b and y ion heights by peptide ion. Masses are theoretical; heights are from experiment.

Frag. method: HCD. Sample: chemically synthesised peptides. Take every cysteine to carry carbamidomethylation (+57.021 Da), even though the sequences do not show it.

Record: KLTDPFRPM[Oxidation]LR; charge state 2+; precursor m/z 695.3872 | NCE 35
175.119=4311 = y1
242.186=748 = b2
288.203=785 = y2
343.234=247 = b3
458.261=3620 = b4
466.760=9999 = y7²⁺
532.291=518 = y4
574.798=269 = y9²⁺
688.392=439 = y5
702.382=146 = b6
858.483=740 = b7
932.513=509 = y7

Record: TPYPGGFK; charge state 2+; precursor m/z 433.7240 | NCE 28
147.113=1031 = y1
199.108=1821 = b2
253.142=528 = y5²⁺
294.181=208 = y2
334.674=1121 = y6²⁺
351.203=168 = y3
362.171=912 = b3
383.200=7631 = y7²⁺
408.224=769 = y4
505.277=9999 = y5
573.267=114 = b6
668.340=4221 = y6
720.335=180 = b7
765.393=1711 = y7

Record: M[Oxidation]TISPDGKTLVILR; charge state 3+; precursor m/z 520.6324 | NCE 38
175.119=4277 = y1
249.090=2646 = b2
288.203=1621 = y2
307.223=86 = y5²⁺
362.174=918 = b3
401.287=3974 = y3
421.795=157 = y7²⁺
449.206=308 = b4
450.305=1149 = y8²⁺
500.355=6410 = y4
507.819=1157 = y9²⁺
556.345=5004 = y10²⁺
599.861=3894 = y11²⁺
613.440=5571 = y5
656.403=180 = y12²⁺
693.389=89 = b13²⁺
714.487=9999 = y6
842.582=704 = y7
899.604=3005 = y8
1014.631=2026 = y9
1111.683=1460 = y10
1198.715=514 = y11

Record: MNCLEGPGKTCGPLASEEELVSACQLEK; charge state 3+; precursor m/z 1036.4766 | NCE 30
147.113=1594 = y1
246.091=1714 = b2
276.155=1035 = y2
389.239=1416 = y3
406.121=4245 = b3
517.298=1114 = y4
519.205=961 = b4
677.329=2588 = y5
748.366=3589 = y6
758.341=895 = b14²⁺
835.398=9999 = y7
934.466=7738 = y8
1047.550=2832 = y9
1088.486=853 = b10
1176.593=1758 = y10
1230.591=1099 = y23²⁺
1295.112=1001 = y24²⁺
1305.635=2318 = y11
1434.678=972 = y12
1521.710=1716 = y13
1592.747=1029 = y14

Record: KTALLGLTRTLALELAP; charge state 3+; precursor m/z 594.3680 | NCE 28
116.071=6288 = y1
187.108=1390 = y2
230.150=83 = b2
414.271=112 = b4
527.355=348 = b5
584.874=255 = b11²⁺
620.393=1350 = b12²⁺
676.935=1804 = b13²⁺
697.461=101 = b7
741.456=9999 = b14²⁺
776.477=99 = y15²⁺
797.998=5278 = b15²⁺
798.508=3374 = b8
833.517=4489 = b16²⁺
1239.778=136 = b12

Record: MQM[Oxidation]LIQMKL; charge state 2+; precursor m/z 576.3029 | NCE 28
132.102=8754 = y1
260.106=8305 = b2
260.197=5268 = y2
391.237=2510 = y3
407.142=3413 = b3
510.756=1225 = b8²⁺
519.296=6147 = y4
520.226=2485 = b4
632.380=3867 = y5
633.310=2795 = b5
745.464=6044 = y6
761.368=2778 = b6
892.499=9999 = y7
1020.504=2461 = b8

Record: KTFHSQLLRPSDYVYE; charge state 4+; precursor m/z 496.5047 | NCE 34
148.060=9999 = y1
230.150=158 = b2
257.642=32 = b4²⁺
301.158=57 = b5²⁺
311.124=2676 = y2
365.188=112 = b6²⁺
377.218=126 = b3
470.921=1532 = b12³⁺
478.272=64 = b8²⁺
514.277=619 = b4
525.276=198 = b13³⁺
536.267=68 = y13³⁺
556.322=419 = b9²⁺
601.309=169 = b5
648.365=77 = b11²⁺
705.878=8378 = b12²⁺
729.368=72 = b6
787.410=6616 = b13²⁺
836.944=1655 = b14²⁺
842.452=91 = b7
955.536=116 = b8
1111.637=147 = b9

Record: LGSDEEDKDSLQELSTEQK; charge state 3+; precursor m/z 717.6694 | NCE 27
147.113=1311 = y1
171.113=3647 = b2
258.145=2262 = b3
275.171=2001 = y2
353.193=455 = y6²⁺
373.172=1889 = b4
404.214=992 = y3
417.714=230 = y7²⁺
481.743=1699 = y8²⁺
502.214=926 = b5
505.262=2427 = y4
538.285=314 = y9²⁺
538.723=711 = b10²⁺
592.294=8568 = y5
595.265=786 = b11²⁺
631.257=609 = b6
659.294=2445 = b12²⁺
703.362=864 = y12²⁺
705.378=6098 = y6
723.815=3452 = b13²⁺
746.284=690 = b7
760.876=1808 = y13²⁺
780.357=784 = b14²⁺
823.873=359 = b15²⁺
825.397=2683 = y14²⁺
834.420=8461 = y7
874.397=456 = b16²⁺
889.918=3142 = y15²⁺
938.918=671 = b17²⁺
947.432=3230 = y16²⁺
962.479=4831 = y8
989.406=687 = b9
990.948=5893 = y17²⁺
1019.458=9999 = y18²⁺
1075.563=345 = y9
1076.438=2171 = b10
1162.595=456 = y10
1189.522=1998 = b11
1277.622=498 = y11
1317.580=524 = b12
1446.623=480 = b13

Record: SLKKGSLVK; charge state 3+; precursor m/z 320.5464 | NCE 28
147.113=8525 = y1
180.136=261 = y3²⁺
201.123=2705 = b2
223.652=156 = y4²⁺
229.160=251 = b4²⁺
246.181=4282 = y2
252.163=159 = y5²⁺
257.671=339 = b5²⁺
301.187=186 = b6²⁺
316.211=572 = y6²⁺
329.218=609 = b3
357.729=441 = b7²⁺
359.265=1312 = y3
380.258=7568 = y7²⁺
407.263=314 = b8²⁺
436.800=2644 = y8²⁺
446.297=1319 = y4
457.313=1186 = b4
503.319=6777 = y5
514.335=4921 = b5
601.367=493 = b6
631.414=9999 = y6
714.451=1427 = b7
759.509=798 = y7

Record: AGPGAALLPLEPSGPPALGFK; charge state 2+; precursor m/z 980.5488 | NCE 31
147.113=163 = y1
226.119=817 = b3
283.140=945 = b4
294.181=265 = y2
351.203=818 = y3
354.177=2301 = b5
425.214=2912 = b6
464.287=285 = y4
535.324=358 = y5
538.298=5239 = b7
632.377=237 = y6
651.382=3737 = b8
655.361=323 = y13²⁺
711.903=95 = y14²⁺
729.429=1813 = y7
748.435=156 = b9
786.451=878 = y8
861.519=102 = b10
873.483=224 = y9
970.536=4379 = y10
990.562=257 = b11
1099.578=639 = y11
1212.662=362 = y12
1231.668=99 = b14
1309.715=9999 = y13
1422.799=1722 = y14
1535.883=565 = y15
1606.920=365 = y16